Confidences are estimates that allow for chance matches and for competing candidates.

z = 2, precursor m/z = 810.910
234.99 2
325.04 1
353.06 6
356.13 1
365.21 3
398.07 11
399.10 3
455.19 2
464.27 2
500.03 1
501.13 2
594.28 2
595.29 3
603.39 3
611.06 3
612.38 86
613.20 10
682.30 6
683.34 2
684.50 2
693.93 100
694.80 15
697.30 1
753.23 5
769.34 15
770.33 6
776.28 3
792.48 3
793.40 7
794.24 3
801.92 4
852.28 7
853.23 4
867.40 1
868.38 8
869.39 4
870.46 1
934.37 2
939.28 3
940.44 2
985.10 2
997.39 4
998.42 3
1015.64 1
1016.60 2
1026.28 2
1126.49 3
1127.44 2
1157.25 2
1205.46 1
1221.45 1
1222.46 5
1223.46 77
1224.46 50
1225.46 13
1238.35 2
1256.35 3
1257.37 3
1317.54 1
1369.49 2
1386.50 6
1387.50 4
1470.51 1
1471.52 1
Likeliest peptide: SFYPEEVSSMVLTK(+4.03)
Posterior probability: 99%
Elemental formula: C73H109[2H]4N15O24S
Bonds covered: 11 of 13
From protein: Heat shock cognate 71 kDa protein (HSPA8, P11142)
Position in protein: 113-126
Precursor neutral mass: 1619.805 Da
Residues whose order the peaks leave open: S1-F2, T13-K14
What each peak is: y3 (365.21), b3 (398.07), b3 iso1 (399.10), y4 (464.27), y5 (595.29), y11-H2O 2+ (603.39), y11 2+ (612.38), y6 (682.30), y6 iso1 (683.34), y12 2+ (693.93), b6 (753.23), y7 (769.34), y7 iso1 (770.33), parent-H2O 2+ (801.92), b7 (852.28), b7 iso1 (853.23), y8 (868.38), y8 iso1 (869.39), b8 (939.28), b8 iso1 (940.44), y9 (997.39), y10 (1126.49), y10 iso1 (1127.44), y11 (1223.46), y11 iso1 (1224.46), b11 (1256.35), b11 iso1 (1257.37), b12 (1369.49), y12 (1386.50), y12 iso1 (1387.50)

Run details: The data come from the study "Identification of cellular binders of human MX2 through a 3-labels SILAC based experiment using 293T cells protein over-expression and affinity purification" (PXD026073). The sample was prepared from Homo sapiens. Digestion protease: trypsin. Tandem mass spectra were obtained on LTQ Orbitrap Velos. Low-resolution MS/MS; allow 0.5 m/z on fragment masses.